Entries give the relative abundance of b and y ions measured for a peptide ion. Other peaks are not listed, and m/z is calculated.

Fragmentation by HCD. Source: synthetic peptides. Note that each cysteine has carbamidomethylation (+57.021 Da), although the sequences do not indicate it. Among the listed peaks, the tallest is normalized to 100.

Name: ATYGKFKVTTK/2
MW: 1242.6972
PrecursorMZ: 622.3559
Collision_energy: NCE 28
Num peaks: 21
147.113 31 y1
173.092 24 b2
248.160 26 y2
349.208 20 y3
393.177 7 b4
426.271 8 y7(2+)
448.277 14 y4
454.782 26 y8(2+)
521.272 7 b5
536.313 100 y9(2+)
576.372 18 y5
586.837 45 y10(2+)
668.340 11 b6
723.440 55 y6
796.435 8 b7
851.535 20 y7
895.504 14 b8
908.556 68 y8
996.551 17 b9
1071.620 41 y9
1097.599 15 b10

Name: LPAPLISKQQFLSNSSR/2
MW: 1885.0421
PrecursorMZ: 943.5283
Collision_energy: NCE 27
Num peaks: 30
175.119 4 y1
211.144 15 b2
282.181 5 b3
349.183 2 y3
379.234 8 b4
463.226 4 y4
492.318 14 b5
550.258 13 y5
605.402 15 b6
641.331 5 y11(2+)
663.342 5 y6
692.434 3 b7
697.873 2 y12(2+)
802.941 100 y14(2+)
810.410 9 y7
820.529 8 b8
838.460 24 y15(2+)
886.986 42 y16(2+)
938.469 10 y8
948.588 4 b9
1066.528 24 y9
1194.623 11 y10
1223.715 3 b11
1281.655 44 y11
1336.799 2 b12
1394.739 9 y12
1507.823 3 y13
1604.875 11 y14
1675.913 10 y15
1772.965 2 y16

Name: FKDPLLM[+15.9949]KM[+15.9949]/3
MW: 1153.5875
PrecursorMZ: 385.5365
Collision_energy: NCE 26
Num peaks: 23
166.053 6 y1
196.102 2 b3(2+)
221.095 1 y3(2+)
244.629 3 b4(2+)
276.171 11 b2
277.637 21 y4(2+)
294.148 46 y2
301.171 3 b5(2+)
334.180 1 y5(2+)
357.713 1 b6(2+)
382.706 6 y6(2+)
391.198 34 b3
440.219 2 y7(2+)
441.184 79 y3
488.250 53 b4
504.267 15 y8(2+)
554.268 100 y4
601.334 45 b5
667.352 3 y5
714.419 2 b6
764.404 4 y6
861.454 1 b7
879.431 1 y7

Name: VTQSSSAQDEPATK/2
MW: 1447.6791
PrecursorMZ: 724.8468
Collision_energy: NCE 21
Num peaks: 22
147.113 12 y1
201.123 15 b2
248.160 7 y2
329.182 12 b3
416.250 59 y4
503.246 11 b5
545.293 14 y5
590.278 7 b6
624.789 100 y12(2+)
660.320 21 y6
661.315 16 b7
675.313 30 y13(2+)
788.378 25 y7
789.374 14 b8
859.416 26 y8
904.401 9 b9
946.448 41 y9
1033.480 66 y10
1120.512 50 y11
1201.533 5 b12
1248.570 11 y12
1302.581 5 b13

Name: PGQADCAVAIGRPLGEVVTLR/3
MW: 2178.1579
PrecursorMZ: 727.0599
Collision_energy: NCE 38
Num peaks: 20
155.081 38 b2
175.119 59 y1
283.140 58 b3
288.203 5 y2
354.177 19 b4
389.251 10 y3
469.204 15 b5
587.388 9 y5
598.859 21 y11(2+)
655.401 18 y12(2+)
690.920 45 y13(2+)
740.454 33 y14(2+)
773.452 8 y7
775.972 31 y15(2+)
855.988 100 y16(2+)
913.501 61 y17(2+)
949.020 76 y18(2+)
983.588 36 y9
1013.049 15 y19(2+)
1041.560 74 y20(2+)

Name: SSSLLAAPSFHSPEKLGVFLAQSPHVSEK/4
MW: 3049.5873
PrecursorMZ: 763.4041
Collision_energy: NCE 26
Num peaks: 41
147.113 8 y1
175.071 9 b2
262.103 16 b3
276.155 2 y2
300.161 2 y5(2+)
348.687 4 y6(2+)
363.187 14 y3
375.187 23 b4
392.203 2 y7(2+)
456.233 3 y8(2+)
462.256 6 y4
488.271 17 b5
491.751 3 y9(2+)
548.293 3 y10(2+)
559.309 4 b6
599.315 3 y5
621.828 4 y11(2+)
630.346 5 b7
696.367 20 y6
697.372 8 y19(3+)
699.872 6 y13(2+)
727.398 6 b8
746.395 6 y20(3+)
756.414 8 y14(2+)
783.400 17 y7
807.757 51 y22(3+)
826.936 4 b16(2+)
831.436 36 y23(3+)
855.115 61 y24(3+)
855.446 100 b17(2+)
892.810 52 y25(3+)
911.458 14 y8
930.504 7 y26(3+)
933.510 5 y17(2+)
959.515 12 y27(3+)
977.026 6 y18(2+)
982.495 20 y9
1045.555 5 y19(2+)
1095.579 10 y10
1211.132 4 y22(2+)
1242.648 7 y11

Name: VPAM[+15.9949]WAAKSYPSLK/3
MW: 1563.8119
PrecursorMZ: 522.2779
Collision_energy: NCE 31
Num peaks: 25
147.113 24 y1
197.128 7 b2
260.197 9 y2
268.166 1 b3
347.229 4 y3
411.740 6 y7(2+)
415.201 1 b4
444.282 47 y4
447.258 4 y8(2+)
482.777 5 y9(2+)
561.276 1 b10(2+)
575.816 17 y10(2+)
601.280 1 b5
607.345 14 y5
649.334 31 y11(2+)
672.317 3 b6
684.853 65 y12(2+)
694.377 46 y6
733.379 100 y13(2+)
743.354 1 b7
822.472 17 y7
893.509 23 y8
958.482 1 b9
964.546 18 y9
1150.625 16 y10

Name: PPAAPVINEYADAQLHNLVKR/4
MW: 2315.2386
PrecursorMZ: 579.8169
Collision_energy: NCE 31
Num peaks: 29
175.119 13 y1
266.150 2 b3
303.214 4 y2
337.187 29 b4
383.738 3 y6(2+)
402.282 5 y3
422.242 3 y11(3+)
434.240 7 b5
440.280 2 y7(2+)
476.597 2 y12(3+)
515.366 2 y4
533.308 100 b6
539.828 26 y9(2+)
557.625 1 y14(3+)
595.320 1 y15(3+)
597.341 42 y10(2+)
629.409 10 y5
632.860 89 y11(2+)
646.392 35 b7
714.391 56 y12(2+)
740.403 1 y20(3+)
760.435 13 b8
766.468 13 y6
778.913 20 y13(2+)
835.934 29 y14(2+)
879.552 6 y7
889.478 12 b9
892.476 2 y15(2+)
1007.611 2 y8

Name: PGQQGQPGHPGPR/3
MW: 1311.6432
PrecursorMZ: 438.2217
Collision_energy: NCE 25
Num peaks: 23
155.081 10 b2
213.627 12 y4(2+)
272.172 2 y2
282.156 7 y5(2+)
283.140 15 b3
329.193 4 y3
359.193 36 y7(2+)
411.199 10 b4
423.222 1 y8(2+)
426.246 100 y4
444.210 36 b9(2+)
451.733 16 y9(2+)
468.220 2 b5
515.763 14 y10(2+)
563.305 6 y5
579.792 5 y11(2+)
596.279 14 b6
608.302 42 y12(2+)
620.326 3 y6
717.379 34 y7
750.353 14 b8
887.412 2 b9
902.459 4 y9

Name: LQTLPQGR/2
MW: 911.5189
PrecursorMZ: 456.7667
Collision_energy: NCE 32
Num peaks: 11
175.119 11 y1
229.130 8 y4(2+)
232.140 3 y2
242.150 27 b2
343.198 19 b3
360.199 3 y3
456.282 6 b4
457.252 85 y4
570.336 18 y5
671.383 100 y6
799.442 5 y7

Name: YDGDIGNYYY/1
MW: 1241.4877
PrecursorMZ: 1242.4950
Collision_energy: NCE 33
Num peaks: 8
279.098 39 b2
336.119 22 b3
345.145 33 y2
451.146 100 b4
564.230 13 b5
621.251 14 b6
735.294 23 b7
898.358 15 b8